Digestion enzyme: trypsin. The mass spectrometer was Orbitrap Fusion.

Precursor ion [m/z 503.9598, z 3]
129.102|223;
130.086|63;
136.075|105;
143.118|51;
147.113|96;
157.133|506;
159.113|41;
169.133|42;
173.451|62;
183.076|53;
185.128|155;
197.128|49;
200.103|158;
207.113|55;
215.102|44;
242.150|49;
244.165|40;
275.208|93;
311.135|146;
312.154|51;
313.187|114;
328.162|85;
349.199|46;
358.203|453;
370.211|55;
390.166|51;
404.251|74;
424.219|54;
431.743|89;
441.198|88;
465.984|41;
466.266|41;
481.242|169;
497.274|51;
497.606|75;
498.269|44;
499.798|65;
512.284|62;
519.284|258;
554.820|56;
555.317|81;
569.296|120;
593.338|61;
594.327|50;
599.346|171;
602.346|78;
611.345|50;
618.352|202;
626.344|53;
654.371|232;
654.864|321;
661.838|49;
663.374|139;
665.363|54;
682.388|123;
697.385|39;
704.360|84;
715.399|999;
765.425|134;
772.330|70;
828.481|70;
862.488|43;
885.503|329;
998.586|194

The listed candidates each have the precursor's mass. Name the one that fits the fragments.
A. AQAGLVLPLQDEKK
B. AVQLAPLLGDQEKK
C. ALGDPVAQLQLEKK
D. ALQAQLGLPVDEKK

D, namely ALQAQLGLPVDEKK.

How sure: almost certain
Explained peaks:
129.10: y(1)-H2O
130.09: y(1)-NH3
147.11: y(1)
157.13: a(2)
169.13: internal-PV-CO
185.13: b(2)
197.13: internal-PV
200.10: internal-QA
215.10: internal-VD
242.15: internal-LQ
275.21: y(2)
312.15: internal-PVD
313.19: b(3)
328.16: internal-QAQ
349.20: y(6)-H2O^2+
358.20: y(6)^2+
370.21: internal-AQLG
404.25: y(3)
441.20: internal-PVDE
499.80: y(9)^2+
512.28: b(5)
554.82: y(10)-H2O^2+
555.32: y(10)-NH3^2+
569.30: internal-PVDEK
599.35: y(11)^2+
618.35: y(5)
654.37: y(12)-H2O^2+
654.86: y(12)-NH3^2+
663.37: y(12)^2+
665.36: b(7)-NH3
682.39: b(7)
697.39: y(6)-H2O
715.40: y(6)
828.48: y(7)
885.50: y(8)
998.59: y(9)